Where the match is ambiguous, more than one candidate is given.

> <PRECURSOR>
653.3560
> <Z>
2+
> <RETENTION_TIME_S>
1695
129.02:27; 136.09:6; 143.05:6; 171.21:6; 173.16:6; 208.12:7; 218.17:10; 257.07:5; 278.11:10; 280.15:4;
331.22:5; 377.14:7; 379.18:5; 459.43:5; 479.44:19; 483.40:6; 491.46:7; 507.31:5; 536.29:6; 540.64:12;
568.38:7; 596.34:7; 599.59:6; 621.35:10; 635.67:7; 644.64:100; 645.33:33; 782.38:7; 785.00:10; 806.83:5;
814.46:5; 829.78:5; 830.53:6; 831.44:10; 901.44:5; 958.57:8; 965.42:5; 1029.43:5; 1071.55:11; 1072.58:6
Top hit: QPVAQWHQLKA (0.99)
Modified residues: none; Chemical formula: C60H92N18O15; Mass error: -1.2 ppm; Bonds covered: 7 of 10; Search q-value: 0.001; Observed mass: 1304.697 Da; Residues whose order the peaks leave open: Q1-P2, A4-Q5, K10-A11
Fragment assignments: p-H2O^2 = 644.64; p-NH3^2 = 645.33; b8-H2O^2 = 479.44; y9^2 = 540.64; b9-NH3 = 1071.55; y2 = 218.17; b8-NH3 = 958.57; y8^2 = 491.46; y5 = 596.34; b2-H2O = 208.12; y6 = 782.38; b7-NH3 = 830.53; b9-NH3 M+1 = 1072.58; b5-NH3 = 507.31; y4 = 459.43; b4-NH3 = 379.18; y3 = 331.22

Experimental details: The sample was obtained from Mus musculus. Peptides were generated by digestion with trypsin. Instrument used: Orbitrap Fusion Lumos. Fragmentation used: HCD. Fragments were measured at unit resolution, so match them within 0.5 m/z.